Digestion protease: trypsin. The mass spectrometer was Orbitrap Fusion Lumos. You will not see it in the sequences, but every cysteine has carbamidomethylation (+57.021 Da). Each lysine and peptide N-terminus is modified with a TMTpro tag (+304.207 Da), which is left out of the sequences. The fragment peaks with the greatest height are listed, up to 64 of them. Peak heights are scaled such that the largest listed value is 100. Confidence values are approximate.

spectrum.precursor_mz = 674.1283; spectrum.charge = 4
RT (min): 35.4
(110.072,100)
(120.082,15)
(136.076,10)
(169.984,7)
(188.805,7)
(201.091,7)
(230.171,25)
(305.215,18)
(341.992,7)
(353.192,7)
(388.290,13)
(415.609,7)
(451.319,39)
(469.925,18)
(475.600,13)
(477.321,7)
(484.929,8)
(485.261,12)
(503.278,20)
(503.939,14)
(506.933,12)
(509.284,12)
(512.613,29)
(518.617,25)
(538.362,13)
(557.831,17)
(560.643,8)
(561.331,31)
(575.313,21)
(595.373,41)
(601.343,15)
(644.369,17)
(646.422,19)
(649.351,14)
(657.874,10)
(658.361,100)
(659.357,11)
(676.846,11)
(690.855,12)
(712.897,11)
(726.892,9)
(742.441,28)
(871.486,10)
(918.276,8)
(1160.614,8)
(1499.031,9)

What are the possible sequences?
FKDDSNHTIGVEFGSK 99%

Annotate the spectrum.
imm(H): 110.072
imm(F): 120.082
tag ion: 305.215
y1: 451.319
b7 3+: 484.929
b7 3+ 13C: 485.261
b8 3+: 518.617
y2: 538.362
b4 2+: 557.831
b10 3+: 575.313
y3: 595.373
b5 2+: 601.343
b6-H2O 2+: 649.351
b6 2+: 658.361
b7 2+: 726.892
y4: 742.441
y5: 871.486

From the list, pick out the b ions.
b4, b5, b6, b7, b8 and b10.

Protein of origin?
Ras-related protein Rab-4A (Rab4a, P56371), residues 38 to 53.

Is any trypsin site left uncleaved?
1, on the C-terminal side of K2.